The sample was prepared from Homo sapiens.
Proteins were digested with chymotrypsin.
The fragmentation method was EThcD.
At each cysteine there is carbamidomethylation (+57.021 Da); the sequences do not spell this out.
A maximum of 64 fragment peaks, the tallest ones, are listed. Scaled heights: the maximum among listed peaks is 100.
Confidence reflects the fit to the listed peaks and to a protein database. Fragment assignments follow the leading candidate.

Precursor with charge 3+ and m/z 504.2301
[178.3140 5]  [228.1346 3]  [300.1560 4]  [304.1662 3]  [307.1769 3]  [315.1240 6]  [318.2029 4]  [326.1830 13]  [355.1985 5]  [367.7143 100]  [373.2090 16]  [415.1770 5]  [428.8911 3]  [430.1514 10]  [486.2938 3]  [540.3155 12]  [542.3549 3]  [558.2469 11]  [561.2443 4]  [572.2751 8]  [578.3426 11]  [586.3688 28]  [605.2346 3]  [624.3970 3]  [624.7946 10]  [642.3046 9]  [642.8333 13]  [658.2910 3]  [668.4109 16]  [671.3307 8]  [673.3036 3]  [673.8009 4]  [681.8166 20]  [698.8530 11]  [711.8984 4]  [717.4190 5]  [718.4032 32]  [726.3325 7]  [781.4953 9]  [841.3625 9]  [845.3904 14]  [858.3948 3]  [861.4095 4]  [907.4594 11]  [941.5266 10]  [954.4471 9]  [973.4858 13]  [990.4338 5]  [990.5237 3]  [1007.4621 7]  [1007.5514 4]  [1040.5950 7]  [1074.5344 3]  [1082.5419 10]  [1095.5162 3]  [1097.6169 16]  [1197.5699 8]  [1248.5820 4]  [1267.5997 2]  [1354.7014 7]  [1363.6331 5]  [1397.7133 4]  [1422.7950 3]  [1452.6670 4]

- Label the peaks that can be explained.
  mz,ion
605.2346,z5
841.3625,z7
954.4471,z8
1082.5419,z9
1197.5699,z10
673.3036,b11²⁺
315.1240,c2
430.1514,c3
558.2469,c4
671.3307,c5
907.4594,c7
1248.5820,c10
624.7946,c10²⁺
681.8166,c11²⁺
673.8009,b11²⁺ 13C

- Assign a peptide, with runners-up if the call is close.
  HCDKLHVDPENF [very high]

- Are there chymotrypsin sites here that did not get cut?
  The chain stayed uncut after L5, which makes 1.

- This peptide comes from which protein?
  Hemoglobin subunit delta (HBD, P02042), residues 93 to 104; the same sequence is also encoded elsewhere (other genes: 6).

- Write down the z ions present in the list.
  z5, z7, z8, z9 and z10.

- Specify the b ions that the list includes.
  b11.